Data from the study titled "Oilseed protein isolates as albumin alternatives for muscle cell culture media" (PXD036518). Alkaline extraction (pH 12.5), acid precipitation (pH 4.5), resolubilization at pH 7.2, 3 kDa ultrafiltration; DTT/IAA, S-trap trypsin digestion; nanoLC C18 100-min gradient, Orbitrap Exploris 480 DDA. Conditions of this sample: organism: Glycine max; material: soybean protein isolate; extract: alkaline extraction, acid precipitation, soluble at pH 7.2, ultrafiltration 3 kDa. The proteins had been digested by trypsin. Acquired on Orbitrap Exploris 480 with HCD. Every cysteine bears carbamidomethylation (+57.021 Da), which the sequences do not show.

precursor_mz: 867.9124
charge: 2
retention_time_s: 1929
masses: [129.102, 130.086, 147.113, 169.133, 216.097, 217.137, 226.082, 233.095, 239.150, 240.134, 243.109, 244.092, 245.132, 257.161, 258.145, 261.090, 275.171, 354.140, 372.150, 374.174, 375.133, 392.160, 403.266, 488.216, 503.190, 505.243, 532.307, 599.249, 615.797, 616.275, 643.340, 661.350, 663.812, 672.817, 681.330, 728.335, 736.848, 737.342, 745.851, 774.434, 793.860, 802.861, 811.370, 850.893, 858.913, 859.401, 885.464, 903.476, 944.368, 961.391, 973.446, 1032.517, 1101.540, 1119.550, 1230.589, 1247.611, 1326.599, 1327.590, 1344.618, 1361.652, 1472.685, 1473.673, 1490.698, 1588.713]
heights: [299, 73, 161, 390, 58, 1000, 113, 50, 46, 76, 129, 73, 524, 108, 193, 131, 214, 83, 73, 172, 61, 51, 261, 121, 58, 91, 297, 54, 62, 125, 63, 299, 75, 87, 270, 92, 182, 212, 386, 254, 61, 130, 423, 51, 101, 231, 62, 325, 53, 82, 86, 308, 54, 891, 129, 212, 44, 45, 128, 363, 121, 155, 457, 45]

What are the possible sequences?
IMENQSEELEEKQK
Reliability: firm

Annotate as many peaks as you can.
y1-18: 129.102
y1-17: 130.086
y1: 147.113
int QS: 216.097
a2: 217.137
int EN-18: 226.082
int ME-28: 233.095
int NQ: 243.109
int EN: 244.092
b2: 245.132
y2-18: 257.161
y2-17: 258.145
int ME: 261.090
y2: 275.171
int ENQ-18: 354.140
int ENQ: 372.150
b3: 374.174
int MEN: 375.133
y3: 403.266
b4: 488.216
int MENQ: 503.190
y4: 532.307
b5-17: 599.249
y10-17(2+): 615.797
b5: 616.275
y5-18: 643.340
y5: 661.350
y11-17(2+): 672.817
y11(2+): 681.330
y12-18(2+): 736.848
y12-17(2+): 737.342
y12(2+): 745.851
y6: 774.434
y13-17(2+): 802.861
y13(2+): 811.370
precursor-18(2+): 858.913
precursor-17(2+): 859.401
y7-18: 885.464
y7: 903.476
b8-17: 944.368
b8: 961.391
y8: 1032.517
y9-18: 1101.540
y9: 1119.550
y10-17: 1230.589
y10: 1247.611
y11-17: 1344.618
y11: 1361.652
y12-18: 1472.685
y12-17: 1473.673
y12: 1490.698
b13: 1588.713

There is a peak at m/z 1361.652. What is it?
The signal at m/z 1361.652 is annotated y11: the last 11 residues (NQSEELEEKQK), charge 1+.

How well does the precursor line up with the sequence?
With a calculated m/z of 867.9144, the error comes to -2.3 ppm.

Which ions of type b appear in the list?
b2, b3, b4, b5, b8 and b13.

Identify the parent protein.
2S seed storage albumin protein (P19594, Glycine max), residues 117 to 130; the same sequence is also encoded elsewhere (other genes: 1).